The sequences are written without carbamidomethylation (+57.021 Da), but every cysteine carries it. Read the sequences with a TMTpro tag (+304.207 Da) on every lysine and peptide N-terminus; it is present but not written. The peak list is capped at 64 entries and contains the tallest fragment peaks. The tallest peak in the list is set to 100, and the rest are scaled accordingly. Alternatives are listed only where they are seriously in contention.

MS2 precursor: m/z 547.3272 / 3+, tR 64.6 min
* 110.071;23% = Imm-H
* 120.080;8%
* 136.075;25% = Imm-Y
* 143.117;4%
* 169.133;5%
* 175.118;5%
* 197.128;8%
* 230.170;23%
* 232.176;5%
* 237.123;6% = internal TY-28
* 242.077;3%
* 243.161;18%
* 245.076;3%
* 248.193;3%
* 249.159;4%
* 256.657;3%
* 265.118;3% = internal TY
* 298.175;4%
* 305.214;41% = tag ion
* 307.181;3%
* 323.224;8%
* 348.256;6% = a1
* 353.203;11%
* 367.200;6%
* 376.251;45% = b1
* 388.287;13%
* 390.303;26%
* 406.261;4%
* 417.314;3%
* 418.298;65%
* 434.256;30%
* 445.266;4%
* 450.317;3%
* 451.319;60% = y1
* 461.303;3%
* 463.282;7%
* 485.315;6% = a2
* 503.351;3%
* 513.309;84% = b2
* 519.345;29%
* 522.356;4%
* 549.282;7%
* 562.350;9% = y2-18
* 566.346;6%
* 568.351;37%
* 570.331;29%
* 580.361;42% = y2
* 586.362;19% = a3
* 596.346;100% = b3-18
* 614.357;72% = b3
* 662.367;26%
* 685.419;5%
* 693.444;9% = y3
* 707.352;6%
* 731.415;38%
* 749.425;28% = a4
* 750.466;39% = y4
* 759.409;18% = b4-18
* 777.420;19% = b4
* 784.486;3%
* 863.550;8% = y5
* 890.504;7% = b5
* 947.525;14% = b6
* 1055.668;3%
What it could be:
* AHTYLGIEK 99%
Modifications: only the fixed ones
Mass error: +0.4 ppm
Share of listed intensity explained: 59%
Cleavages seen: 8 of 8
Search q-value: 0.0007
Stretches of unproven order: none

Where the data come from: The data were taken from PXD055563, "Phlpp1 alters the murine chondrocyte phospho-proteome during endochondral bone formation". Source organism: Mus musculus. Sample conditions: material: chondrocytes; extract: total protein (unenriched); fraction: 11. Protease: trypsin. Note that the instrument was Orbitrap Fusion Lumos.